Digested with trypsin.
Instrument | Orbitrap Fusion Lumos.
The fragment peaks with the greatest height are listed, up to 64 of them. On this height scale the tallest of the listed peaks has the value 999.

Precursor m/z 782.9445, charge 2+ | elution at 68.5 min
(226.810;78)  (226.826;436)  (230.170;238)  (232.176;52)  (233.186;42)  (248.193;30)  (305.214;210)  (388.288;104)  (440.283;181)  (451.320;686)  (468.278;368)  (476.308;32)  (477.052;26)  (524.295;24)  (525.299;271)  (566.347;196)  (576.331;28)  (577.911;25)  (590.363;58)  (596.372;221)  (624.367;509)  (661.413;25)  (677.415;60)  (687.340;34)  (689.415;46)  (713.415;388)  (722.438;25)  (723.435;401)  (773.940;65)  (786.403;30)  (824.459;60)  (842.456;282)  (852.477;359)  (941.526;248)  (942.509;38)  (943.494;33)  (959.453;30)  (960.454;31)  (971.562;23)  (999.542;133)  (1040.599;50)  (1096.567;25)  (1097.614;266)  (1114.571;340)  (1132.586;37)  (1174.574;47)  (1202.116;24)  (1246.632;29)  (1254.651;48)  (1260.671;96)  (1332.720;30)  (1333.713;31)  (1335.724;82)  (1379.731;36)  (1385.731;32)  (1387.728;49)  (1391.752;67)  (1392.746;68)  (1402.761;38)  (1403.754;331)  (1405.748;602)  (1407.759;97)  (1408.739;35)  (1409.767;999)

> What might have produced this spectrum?
[TMTpro]-YGVVEFDK[TMTpro]
Reliability: 99%

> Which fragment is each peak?
intact tag at 305.214, a1 at 440.283, y1 at 451.320, b1 at 468.278, b2 at 525.299, y2 at 566.347, a3 at 596.372, b3 at 624.367, y3 at 713.415, b4 at 723.435, precursor-H2O++ at 773.940, y4 at 842.456, b5 at 852.477, y5 at 941.526, b6 at 999.542, y6 at 1040.599, b7-H2O at 1096.567, y7 at 1097.614, b7 at 1114.571

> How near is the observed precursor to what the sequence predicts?
That is an error of -3.2 ppm, since the calculated m/z is 782.9470.

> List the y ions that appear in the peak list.
y1, y2, y3, y4, y5, y6 and y7.